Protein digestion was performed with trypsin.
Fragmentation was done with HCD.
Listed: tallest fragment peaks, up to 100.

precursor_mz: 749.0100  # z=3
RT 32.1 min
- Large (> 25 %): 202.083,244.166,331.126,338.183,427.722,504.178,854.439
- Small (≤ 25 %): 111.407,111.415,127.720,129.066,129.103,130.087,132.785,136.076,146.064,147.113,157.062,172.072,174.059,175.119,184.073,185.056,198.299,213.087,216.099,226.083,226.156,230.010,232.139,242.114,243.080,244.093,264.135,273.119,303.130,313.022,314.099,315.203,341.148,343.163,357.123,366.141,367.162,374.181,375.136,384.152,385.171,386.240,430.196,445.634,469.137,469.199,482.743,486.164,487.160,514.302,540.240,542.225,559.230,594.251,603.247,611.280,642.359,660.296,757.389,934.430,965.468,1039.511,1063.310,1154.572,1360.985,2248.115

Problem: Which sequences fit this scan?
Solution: (ac)-MSNEVETSATNGQPDQQAAPK - 99%

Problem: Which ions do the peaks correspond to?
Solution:
ion	m/z
y1	147.113
y2	244.166
y3	315.203
y4	386.240
y5	514.302
y6	642.359
y7	757.389
y8	854.439
y8(2+)	427.722
y10	1039.511
b1	174.059
b3	375.136
b4	504.178
b5	603.247
y1-H2O	129.103
y1-NH3	130.087
y2-H2O	226.156
y9-NH3	965.468
y9-H2O(2+)	482.743
b2-H2O	243.080
b3-H2O	357.123
b4-H2O	486.164
a1	146.064
NG internal	172.072
SN-H2O internal	184.073
SN internal	202.083
PD internal	213.087
TN internal	216.099
NE-H2O internal	226.083
NE internal	244.093
TNG internal	273.119
SNE internal	331.126
QPD internal	341.148
NEV internal	343.163
SNEV internal	430.196
PDQQA internal	540.240
PDQQAA internal	611.280